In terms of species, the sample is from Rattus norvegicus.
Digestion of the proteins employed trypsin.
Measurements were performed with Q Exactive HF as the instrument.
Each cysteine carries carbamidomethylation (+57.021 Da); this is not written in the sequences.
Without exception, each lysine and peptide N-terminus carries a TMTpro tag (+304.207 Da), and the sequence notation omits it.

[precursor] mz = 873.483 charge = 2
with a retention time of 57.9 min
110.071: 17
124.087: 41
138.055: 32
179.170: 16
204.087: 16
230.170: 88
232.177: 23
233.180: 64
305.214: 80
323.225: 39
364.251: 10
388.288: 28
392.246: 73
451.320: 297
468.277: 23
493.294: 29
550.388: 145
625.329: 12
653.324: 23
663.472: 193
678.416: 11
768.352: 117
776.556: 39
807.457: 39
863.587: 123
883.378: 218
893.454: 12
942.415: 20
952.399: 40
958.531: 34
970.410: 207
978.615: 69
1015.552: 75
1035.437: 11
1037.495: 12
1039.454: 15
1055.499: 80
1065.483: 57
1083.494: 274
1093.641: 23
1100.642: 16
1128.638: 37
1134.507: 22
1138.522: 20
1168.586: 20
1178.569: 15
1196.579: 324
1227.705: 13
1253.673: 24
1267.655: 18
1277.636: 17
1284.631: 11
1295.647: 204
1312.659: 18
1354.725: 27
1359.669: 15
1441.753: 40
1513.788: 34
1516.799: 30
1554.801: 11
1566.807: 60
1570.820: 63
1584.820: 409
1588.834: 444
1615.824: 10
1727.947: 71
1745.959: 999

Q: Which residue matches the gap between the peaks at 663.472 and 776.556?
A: The residue matching the gap of 113.084 is leucine or isoleucine (L/I), residue mass 113.084.

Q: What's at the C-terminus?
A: K, lysine.

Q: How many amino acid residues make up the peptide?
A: Number of residues: 10.

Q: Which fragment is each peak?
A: {"y1+": 451.320, "y2+": 550.388, "y3+": 663.472, "y4+": 776.556, "y5+": 863.587, "y6+": 978.615, "y7+": 1093.641, "y8+": 1253.673, "y9+": 1354.725, "b1+": 392.246, "b2+": 493.294, "b3+": 653.324, "b4+": 768.352, "b5+": 883.378, "b6+": 970.410, "b7+": 1083.494, "b8+": 1196.579, "b9+": 1295.647, "b6-H2O+": 952.399, "b7-H2O+": 1065.483, "b8-H2O+": 1178.569, "b9-H2O+": 1277.636, "a1+": 364.251, "a3+": 625.329, "a6+": 942.415, "a7+": 1055.499, "a8+": 1168.586, "a9+": 1267.655, "p+": 1745.959, "cleaved tag": 305.214}

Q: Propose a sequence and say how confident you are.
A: STCDDSILVK, high

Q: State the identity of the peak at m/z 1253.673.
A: Peak m/z 1253.673 -> y8+: the last 8 residues (CDDSILVK), charge 1+.

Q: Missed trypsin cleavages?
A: No.

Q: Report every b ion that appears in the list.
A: b1, b2, b3, b4, b5, b6, b7, b8 and b9.